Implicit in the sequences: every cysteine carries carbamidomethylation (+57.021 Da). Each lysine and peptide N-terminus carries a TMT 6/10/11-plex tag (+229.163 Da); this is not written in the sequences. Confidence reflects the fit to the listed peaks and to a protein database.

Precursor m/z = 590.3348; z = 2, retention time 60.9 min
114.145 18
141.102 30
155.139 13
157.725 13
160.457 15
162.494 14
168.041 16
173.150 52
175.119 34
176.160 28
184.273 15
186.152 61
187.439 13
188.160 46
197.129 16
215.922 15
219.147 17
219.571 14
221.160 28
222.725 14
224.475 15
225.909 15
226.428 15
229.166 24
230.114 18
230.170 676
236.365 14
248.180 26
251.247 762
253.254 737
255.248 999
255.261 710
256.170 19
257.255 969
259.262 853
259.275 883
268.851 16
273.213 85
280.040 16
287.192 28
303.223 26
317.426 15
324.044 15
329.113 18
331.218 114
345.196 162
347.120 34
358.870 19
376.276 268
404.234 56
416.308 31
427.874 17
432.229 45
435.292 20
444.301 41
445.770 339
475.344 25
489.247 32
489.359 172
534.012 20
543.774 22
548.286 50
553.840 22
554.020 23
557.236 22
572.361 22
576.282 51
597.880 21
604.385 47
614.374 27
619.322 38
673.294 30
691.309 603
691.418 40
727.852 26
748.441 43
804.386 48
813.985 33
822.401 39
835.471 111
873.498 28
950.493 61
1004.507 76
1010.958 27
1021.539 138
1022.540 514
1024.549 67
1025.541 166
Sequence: DSGSDIK
Posterior probability: 99%
Calculated monoisotopic mass: 1178.6549 Da; Mass error: +0.2 ppm; Intensity explained: 22%; Bond coverage: 6 of 6; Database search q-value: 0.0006; Source protein: TNFR-Cys domain-containing protein (MGAL_10B021341, A0A8B6CPZ4); Measured neutral mass: 1178.655 Da; Residues the ladder does not order: none
Identified fragments:
cleaved tag 230.17
b1 345.20
y1 376.28
a2 404.23
b2 432.23
b3 489.25
y2 489.36
a4 548.29
b4 576.28
y3 604.39
b5-H2O 673.29
b5 691.31
y4 691.42
y5 748.44
b6 804.39
y6 835.47

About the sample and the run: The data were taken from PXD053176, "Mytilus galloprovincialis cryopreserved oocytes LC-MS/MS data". The sample was prepared from Mytilus galloprovincialis. Recorded for this sample: material: oocytes; multiplexed conditions: seawater control, DMSO 1.5 M, ethylene glycol 1.5 M, each cryoprotectant with flash freezing or monitored slow freezing; fraction: 2. The proteins underwent trypsin digestion. Source instrument: LTQ Orbitrap Elite.